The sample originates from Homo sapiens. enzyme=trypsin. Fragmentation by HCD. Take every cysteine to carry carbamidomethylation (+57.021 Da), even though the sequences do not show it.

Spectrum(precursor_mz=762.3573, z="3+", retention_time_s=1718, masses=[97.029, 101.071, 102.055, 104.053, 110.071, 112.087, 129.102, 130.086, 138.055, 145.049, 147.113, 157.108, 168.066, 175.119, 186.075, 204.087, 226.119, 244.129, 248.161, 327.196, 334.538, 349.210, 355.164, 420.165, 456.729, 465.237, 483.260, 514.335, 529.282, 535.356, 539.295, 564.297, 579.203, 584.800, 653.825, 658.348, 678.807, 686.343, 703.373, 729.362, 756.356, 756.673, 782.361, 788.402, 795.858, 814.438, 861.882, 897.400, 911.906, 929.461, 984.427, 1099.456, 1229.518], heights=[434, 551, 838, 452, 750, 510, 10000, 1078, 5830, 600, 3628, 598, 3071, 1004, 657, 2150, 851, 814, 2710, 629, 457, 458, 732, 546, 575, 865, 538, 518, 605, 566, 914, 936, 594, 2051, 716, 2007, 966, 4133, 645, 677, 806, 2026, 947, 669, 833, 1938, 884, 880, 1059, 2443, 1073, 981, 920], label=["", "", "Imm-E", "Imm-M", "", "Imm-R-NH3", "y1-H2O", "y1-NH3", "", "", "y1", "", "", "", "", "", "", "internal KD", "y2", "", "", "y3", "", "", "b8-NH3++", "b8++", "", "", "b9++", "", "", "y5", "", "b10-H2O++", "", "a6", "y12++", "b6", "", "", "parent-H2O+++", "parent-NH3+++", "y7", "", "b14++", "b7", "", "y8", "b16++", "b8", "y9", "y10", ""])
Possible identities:
1. RTEEGLKDKEDSDSMTNTTK | 99%
Calculated monoisotopic mass: 2284.0489 Da
Explained intensity: 63%
From protein: Protein AHNAK2 (AHNAK2, Q8IVF2)
Residues: 628-647